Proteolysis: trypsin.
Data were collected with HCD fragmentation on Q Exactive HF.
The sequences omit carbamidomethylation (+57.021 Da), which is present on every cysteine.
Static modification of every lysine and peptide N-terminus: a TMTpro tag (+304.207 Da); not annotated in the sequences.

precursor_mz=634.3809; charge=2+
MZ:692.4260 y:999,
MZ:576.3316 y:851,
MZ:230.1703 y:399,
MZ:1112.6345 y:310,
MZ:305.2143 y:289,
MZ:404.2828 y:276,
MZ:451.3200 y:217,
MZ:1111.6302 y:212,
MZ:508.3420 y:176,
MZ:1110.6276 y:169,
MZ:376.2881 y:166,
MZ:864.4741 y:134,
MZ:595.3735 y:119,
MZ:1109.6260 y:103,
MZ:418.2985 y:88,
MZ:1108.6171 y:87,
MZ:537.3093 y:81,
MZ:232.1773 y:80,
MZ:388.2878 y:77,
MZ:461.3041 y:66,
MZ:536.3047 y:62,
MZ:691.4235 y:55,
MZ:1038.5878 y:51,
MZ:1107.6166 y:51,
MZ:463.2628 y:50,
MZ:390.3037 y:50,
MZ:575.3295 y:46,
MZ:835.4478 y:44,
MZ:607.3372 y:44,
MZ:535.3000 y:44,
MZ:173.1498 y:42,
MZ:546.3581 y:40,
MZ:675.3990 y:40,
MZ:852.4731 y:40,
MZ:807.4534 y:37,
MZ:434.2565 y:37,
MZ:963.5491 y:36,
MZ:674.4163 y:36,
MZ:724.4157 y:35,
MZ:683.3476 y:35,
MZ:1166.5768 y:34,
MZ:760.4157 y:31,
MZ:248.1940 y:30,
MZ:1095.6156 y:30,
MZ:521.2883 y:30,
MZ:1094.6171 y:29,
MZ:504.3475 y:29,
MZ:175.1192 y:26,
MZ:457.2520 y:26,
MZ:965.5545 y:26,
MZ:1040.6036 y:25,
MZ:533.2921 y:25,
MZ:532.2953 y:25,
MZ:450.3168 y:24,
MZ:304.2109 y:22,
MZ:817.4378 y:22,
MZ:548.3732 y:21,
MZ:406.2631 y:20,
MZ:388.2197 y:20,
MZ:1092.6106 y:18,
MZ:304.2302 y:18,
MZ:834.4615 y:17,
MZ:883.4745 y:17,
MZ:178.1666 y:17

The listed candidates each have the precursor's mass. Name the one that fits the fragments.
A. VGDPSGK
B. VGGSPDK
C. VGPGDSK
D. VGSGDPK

Answer: A
Matched b and y ions by option: 11 for A, 6 for B, 6 for C and 7 for D.

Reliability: high, 99%
Marked peaks: 451.3200 = y1, 508.3420 = y2, 595.3735 = y3, 692.4260 = y4, 807.4534 = y5, 864.4741 = y6, 404.2828 = b1, 461.3041 = b2, 576.3316 = b3, 760.4157 = b5, 817.4378 = b6, 674.4163 = y4-18, 675.3990 = y4-17, 376.2881 = a1, 305.2143 = whole tag